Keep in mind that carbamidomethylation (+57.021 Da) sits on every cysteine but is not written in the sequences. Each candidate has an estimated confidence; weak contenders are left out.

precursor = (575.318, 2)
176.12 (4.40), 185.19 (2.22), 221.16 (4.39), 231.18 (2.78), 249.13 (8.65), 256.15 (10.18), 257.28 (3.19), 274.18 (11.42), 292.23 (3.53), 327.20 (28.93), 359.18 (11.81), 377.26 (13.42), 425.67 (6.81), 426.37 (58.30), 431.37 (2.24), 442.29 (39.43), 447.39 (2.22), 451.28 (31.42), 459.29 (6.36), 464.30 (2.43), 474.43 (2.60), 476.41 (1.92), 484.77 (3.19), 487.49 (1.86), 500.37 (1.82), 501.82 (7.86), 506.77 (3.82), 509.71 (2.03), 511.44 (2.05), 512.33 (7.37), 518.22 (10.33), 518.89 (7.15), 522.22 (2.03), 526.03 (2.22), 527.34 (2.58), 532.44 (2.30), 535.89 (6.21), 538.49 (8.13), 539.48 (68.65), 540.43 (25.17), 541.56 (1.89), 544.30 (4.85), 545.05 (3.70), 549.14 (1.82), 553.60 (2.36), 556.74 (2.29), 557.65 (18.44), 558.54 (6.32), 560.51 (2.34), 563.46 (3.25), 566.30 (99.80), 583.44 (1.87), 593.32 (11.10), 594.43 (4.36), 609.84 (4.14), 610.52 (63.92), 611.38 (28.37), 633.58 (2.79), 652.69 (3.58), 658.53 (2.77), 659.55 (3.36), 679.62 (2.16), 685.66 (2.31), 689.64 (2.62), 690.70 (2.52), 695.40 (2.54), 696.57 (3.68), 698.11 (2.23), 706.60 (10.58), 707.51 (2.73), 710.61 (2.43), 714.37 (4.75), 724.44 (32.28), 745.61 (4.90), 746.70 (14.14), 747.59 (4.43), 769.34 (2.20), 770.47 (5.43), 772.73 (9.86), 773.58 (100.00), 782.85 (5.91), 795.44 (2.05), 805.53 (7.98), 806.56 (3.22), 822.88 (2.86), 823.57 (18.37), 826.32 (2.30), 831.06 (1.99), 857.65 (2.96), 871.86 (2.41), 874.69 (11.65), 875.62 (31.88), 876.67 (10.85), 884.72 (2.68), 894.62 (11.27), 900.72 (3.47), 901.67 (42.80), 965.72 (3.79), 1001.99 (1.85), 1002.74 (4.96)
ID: FTQYAIVAAR[Label:13C(6)15N(4)] [firm]
Mods: a heavy SILAC label on R10
Elemental formula: C47[13C]6H82N10[15N]4O14
Monoisotopic mass: 1148.6218 Da
Intensity explained: 59%
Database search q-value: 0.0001
Order taken from the database: none
Peak labels:
m/z 185.19: y1
m/z 256.15: y2
m/z 327.20: y3
m/z 426.37: y4
m/z 539.48: y5
m/z 610.52: y6
m/z 773.58: y7
m/z 901.67: y8
m/z 451.28: y8 2+
m/z 1002.74: y9
m/z 249.13: b2
m/z 377.26: b3
m/z 724.44: b6
m/z 823.57: b7
m/z 894.62: b8
m/z 965.72: b9
m/z 231.18: b2-H2O
m/z 359.18: b3-H2O
m/z 593.32: b5-H2O
m/z 805.53: b7-H2O
m/z 221.16: a2
m/z 512.33: a4
m/z 566.30: precursor-H2O 2+

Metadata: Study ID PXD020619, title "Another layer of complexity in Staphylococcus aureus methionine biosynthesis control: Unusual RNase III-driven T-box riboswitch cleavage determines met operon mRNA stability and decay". Species sampled: Staphylococcus aureus subsp. aureus str. Newman. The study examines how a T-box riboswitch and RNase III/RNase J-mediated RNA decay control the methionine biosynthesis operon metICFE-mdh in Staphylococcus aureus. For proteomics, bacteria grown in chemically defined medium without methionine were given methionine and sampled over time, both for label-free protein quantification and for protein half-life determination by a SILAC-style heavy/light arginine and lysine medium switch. Digestion: trypsin. Fragmentation: CID. Low-resolution MS/MS; allow 0.5 m/z on fragment masses.